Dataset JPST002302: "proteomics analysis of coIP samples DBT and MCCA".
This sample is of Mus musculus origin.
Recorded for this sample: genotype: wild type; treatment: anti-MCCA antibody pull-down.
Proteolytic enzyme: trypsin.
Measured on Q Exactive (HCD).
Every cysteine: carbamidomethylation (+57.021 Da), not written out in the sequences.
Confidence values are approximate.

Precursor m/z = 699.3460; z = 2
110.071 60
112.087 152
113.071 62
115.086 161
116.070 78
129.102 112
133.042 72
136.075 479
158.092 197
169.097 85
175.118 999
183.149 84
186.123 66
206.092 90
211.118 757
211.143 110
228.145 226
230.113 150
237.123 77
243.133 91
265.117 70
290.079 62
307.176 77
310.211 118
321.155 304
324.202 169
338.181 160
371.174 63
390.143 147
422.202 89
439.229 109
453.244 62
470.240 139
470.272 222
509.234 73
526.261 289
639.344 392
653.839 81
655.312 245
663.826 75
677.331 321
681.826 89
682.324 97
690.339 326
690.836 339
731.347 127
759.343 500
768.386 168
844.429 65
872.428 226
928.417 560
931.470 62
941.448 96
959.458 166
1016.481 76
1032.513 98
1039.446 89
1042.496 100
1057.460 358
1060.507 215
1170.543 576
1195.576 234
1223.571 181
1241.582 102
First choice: ARLECEISTYR [0.99]
Mods: only the fixed ones | Chemical formula: C58H96N18O20S | Matched intensity: 81% | Bonds covered: 10 of 10 | Order not shown by the fragments: none
Interpreted peaks: immonium R-NH3 at 112.09, immonium C(cam) at 133.04, immonium Y at 136.08, y1-NH3 at 158.09, y1 at 175.12, b2-NH3 at 211.12, b2 at 228.15, internal TY-CO at 237.12, internal LE at 243.13, internal TY at 265.12, internal EC at 290.08, y2-NH3 at 321.16, b3-NH3 at 324.20, y2 at 338.18, b6-H2O(2+) at 371.17, y3-NH3 at 422.20, y3 at 439.23, b4-NH3 at 453.24, b4 at 470.27, y4-NH3 at 509.23, y4 at 526.26, y5 at 639.34, y10-NH3(2+) at 655.31, y10(2+) at 663.83, prec-H2O(2+) at 690.34, prec-NH3(2+) at 690.84, a6 at 731.35, b6 at 759.34, y6 at 768.39, a7 at 844.43, b7 at 872.43, y7 at 928.42, a8 at 931.47, b8-H2O at 941.45, b8 at 959.46, a9 at 1032.51, y8-H2O at 1039.45, b9-H2O at 1042.50, y8 at 1057.46, b9 at 1060.51, y9 at 1170.54, a10 at 1195.58, b10 at 1223.57